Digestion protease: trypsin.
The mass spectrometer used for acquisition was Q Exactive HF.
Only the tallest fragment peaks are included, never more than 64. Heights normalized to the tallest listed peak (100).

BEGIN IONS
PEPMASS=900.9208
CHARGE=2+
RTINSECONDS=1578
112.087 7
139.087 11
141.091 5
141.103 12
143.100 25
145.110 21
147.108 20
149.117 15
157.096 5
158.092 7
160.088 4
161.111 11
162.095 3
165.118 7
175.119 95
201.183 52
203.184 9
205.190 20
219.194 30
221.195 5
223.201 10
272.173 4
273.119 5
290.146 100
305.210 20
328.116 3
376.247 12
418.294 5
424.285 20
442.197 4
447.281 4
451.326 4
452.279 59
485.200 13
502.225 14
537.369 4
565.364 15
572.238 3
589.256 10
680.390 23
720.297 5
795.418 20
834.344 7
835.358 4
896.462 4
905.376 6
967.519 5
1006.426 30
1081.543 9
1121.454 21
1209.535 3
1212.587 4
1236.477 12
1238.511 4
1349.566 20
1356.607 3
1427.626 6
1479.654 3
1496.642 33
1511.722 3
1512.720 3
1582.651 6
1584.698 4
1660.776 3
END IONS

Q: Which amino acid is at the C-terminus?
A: R = arginine.

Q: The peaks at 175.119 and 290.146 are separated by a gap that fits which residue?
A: The difference is 115.027, which corresponds to aspartate (D), residue mass 115.027.

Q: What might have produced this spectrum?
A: (itraq8)-FLDDTANMSPDDR
Conf.: 99%

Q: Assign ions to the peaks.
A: {"175.12": "y1 +R", "290.15": "y2 +D", "502.23": "y4 +PD", "589.26": "y5 +S", "720.30": "y6 +M", "834.34": "y7 +N", "905.38": "y8 +A", "1006.43": "y9 +T", "1121.45": "y10 +D", "1236.48": "y11 +D", "1349.57": "y12 +L", "452.28": "b1 +(itraq8)-F", "565.36": "b2 +L", "680.39": "b3 +D", "795.42": "b4 +D", "896.46": "b5 +T", "1081.54": "b7 +AN", "1212.59": "b8 +M", "158.09": "y1-NH3", "273.12": "y2-NH3", "485.20": "y4-NH3", "572.24": "y5-NH3", "424.29": "a1", "537.37": "a2", "328.12": "int(PDD)", "112.09": "imm. R-NH3", "305.21": "intact tag"}

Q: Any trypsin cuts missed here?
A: No, none.

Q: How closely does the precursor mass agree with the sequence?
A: The deviation from the calculated m/z of 900.9224 is -1.8 ppm.

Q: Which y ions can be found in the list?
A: y1, y2, y4, y5, y6, y7, y8, y9, y10, y11 and y12.

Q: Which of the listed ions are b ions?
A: b1, b2, b3, b4, b5, b7 and b8.